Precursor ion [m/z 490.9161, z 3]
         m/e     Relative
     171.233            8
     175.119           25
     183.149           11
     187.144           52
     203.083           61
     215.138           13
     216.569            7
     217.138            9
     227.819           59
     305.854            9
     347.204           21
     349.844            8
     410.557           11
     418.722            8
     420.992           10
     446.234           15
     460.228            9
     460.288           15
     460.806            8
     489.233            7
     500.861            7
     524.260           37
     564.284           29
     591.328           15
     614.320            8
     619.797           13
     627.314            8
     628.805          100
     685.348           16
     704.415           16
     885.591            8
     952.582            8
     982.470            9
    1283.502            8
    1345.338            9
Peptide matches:
1. TLEQYFGRETAR (very high)
Precursor mass error: +0.1 ppm | Intensity explained: 49% | Measured neutral mass: 1469.726 Da | Order not fixed by the main ion series: Q4-Y5, F6-E9, T10-A11
Fragment assignments: y1 = 175.119, y3 = 347.204, y7++ = 418.722, y9++ = 564.284, y10++ = 628.805, y11++ = 685.348, b2 = 215.138, y8-NH3 = 982.470, y10-H2O++ = 619.797, a2 = 187.144, internal YFGR = 524.260

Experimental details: Protein cleavage by trypsin. Measurements were performed with Orbitrap Exploris 240 as the instrument.